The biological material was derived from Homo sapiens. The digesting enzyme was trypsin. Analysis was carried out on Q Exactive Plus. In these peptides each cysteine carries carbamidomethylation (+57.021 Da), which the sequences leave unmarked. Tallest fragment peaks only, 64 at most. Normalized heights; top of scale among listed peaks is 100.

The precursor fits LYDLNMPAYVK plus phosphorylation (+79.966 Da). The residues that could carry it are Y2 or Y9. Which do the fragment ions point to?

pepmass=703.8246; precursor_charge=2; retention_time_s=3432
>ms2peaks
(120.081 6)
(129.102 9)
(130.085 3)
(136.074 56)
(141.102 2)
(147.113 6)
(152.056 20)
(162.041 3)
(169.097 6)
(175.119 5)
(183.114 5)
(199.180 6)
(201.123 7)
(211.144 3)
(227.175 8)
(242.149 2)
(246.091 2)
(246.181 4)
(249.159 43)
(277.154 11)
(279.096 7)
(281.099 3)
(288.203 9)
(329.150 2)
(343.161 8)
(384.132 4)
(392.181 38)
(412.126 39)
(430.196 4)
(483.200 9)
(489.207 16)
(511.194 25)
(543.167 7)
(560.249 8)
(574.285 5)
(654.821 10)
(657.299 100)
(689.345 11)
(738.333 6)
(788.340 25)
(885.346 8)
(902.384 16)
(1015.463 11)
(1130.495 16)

The answer is Y9, corresponding to LYDLNMPAY[Phospho]VK. On the basis of b3 at 392.181, y5 at 657.299 and y6 at 788.340, the site that fits is Y9, not Y2.

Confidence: firm
Assignments: y1 147.11; y2 246.18; y3 489.21; y4 560.25; y5 657.30; y5^2 329.15; y6 788.34; y7 902.38; y8 1015.46; y9 1130.50; b2 277.15; b3 392.18; y1-H2O 129.10; y1-NH3 130.09; a2 249.16; int(PA-CO) 141.10; int(PA) 169.10; int(NM) 246.09; int(YD) 279.10; int(DLN) 343.16; int(PAY[Phospho]) 412.13; int(PAY[Phospho]V) 511.19; int(MPAY[Phospho]) 543.17; imm. Y 136.07